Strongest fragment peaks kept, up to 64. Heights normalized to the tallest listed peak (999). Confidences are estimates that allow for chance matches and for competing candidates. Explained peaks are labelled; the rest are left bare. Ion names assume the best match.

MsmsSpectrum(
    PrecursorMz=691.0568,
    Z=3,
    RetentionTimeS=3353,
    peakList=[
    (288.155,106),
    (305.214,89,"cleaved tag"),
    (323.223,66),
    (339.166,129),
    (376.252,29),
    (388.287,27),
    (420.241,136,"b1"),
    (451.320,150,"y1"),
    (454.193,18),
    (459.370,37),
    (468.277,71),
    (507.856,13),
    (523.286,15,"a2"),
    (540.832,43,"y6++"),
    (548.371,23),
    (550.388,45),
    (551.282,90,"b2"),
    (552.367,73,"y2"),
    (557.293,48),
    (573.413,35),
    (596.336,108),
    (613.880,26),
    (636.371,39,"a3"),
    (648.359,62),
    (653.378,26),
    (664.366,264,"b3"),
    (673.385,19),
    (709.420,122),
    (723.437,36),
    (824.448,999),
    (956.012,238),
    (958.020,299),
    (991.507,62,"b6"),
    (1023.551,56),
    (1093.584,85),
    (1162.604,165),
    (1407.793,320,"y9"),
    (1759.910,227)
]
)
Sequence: [+304.2071]-DMIPTEMQRLTK[+304.2071]
P(correct): 0.99
Mods: a TMTpro tag on the N-terminus and a TMTpro tag on K12 | Calculated mass: 2070.1463 Da | Precursor mass error: +1.1 ppm | Intensity explained: 29% | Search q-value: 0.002 | Protein: Rho guanine nucleotide exchange factor 1 (ARHGEF1, Q92888) | Residues: 556-567 | Organism: Homo sapiens | Order not fixed by the main ion series: P4-E6, M7-L10

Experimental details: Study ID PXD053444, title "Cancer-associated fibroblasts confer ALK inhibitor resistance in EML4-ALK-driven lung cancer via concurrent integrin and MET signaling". Sampled organism(s): Homo sapiens. Urea lysis, reduction/alkylation, Lys-C digestion, TMTpro 16-plex labelling, pooling, high-pH reversed-phase fractionation into 24 concatenated fractions; nanoLC C18 120-min gradient, Q Exactive HF-X, top-20 DDA.